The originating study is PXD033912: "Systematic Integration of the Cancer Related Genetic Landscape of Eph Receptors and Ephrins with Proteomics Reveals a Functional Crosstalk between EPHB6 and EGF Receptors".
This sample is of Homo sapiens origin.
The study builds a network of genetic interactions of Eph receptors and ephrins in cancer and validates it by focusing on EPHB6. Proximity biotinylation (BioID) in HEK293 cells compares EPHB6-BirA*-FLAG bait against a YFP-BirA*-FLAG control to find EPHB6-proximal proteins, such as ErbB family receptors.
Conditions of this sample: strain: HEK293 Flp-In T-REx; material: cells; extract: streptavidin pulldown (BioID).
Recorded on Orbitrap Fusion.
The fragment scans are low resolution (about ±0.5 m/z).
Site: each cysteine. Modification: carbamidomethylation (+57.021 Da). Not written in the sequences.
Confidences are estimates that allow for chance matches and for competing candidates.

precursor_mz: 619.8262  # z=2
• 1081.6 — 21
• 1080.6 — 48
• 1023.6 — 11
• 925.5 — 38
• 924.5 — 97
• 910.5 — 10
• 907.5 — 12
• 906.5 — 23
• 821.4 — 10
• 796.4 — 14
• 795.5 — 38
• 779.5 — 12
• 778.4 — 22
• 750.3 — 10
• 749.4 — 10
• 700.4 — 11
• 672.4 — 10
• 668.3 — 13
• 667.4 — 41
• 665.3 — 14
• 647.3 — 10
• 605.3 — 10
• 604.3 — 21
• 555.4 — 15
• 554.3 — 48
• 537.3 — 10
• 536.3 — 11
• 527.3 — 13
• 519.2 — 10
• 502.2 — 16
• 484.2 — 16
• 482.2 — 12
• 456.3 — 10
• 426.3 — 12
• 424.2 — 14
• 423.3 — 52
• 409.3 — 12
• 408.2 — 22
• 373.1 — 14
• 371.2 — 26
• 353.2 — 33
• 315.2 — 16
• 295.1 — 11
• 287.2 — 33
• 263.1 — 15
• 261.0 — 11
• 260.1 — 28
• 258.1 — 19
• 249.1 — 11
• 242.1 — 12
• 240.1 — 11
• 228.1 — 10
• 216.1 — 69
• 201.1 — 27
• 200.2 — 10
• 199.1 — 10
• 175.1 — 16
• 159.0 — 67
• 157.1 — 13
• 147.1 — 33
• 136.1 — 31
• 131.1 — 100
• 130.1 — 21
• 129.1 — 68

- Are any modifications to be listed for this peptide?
  No modification to report.

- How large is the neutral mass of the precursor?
  The expression (m/z − 1.00728) × 2 evaluates to 1237.638 Da.

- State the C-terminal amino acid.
  K = lysine.

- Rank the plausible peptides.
  1) SAGVEQLMYIK (prob. 0.90)

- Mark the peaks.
  a2 at 131.1 | y7 at 924.5 | b3 at 216.1 | y1-H2O at 129.1 | b2 at 159.0 | y3 at 423.3 | y9 at 1080.6 | y4 at 554.3 | y5 at 667.4 | y6 at 795.5 | y7 isotope at 925.5 | y1 at 147.1 | a4 at 287.2 | imm(Y) at 136.1 | y2 at 260.1 | y7-H2O at 906.5 | y6-NH3 at 778.4 | y9 isotope at 1081.6 | b4 at 315.2 | y4 isotope at 555.4 | y3 isotope at 424.2 | y6 isotope at 796.4 | y6-NH3 isotope at 779.5 | y2-H2O at 242.1 | b5-H2O at 426.3 | y8 at 1023.6 | y4-H2O at 536.3

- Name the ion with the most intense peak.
  It is a2 at m/z 131.1: the first 2 residues (SA), charge 1+, minus CO.

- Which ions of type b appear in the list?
  b2, b3 and b4.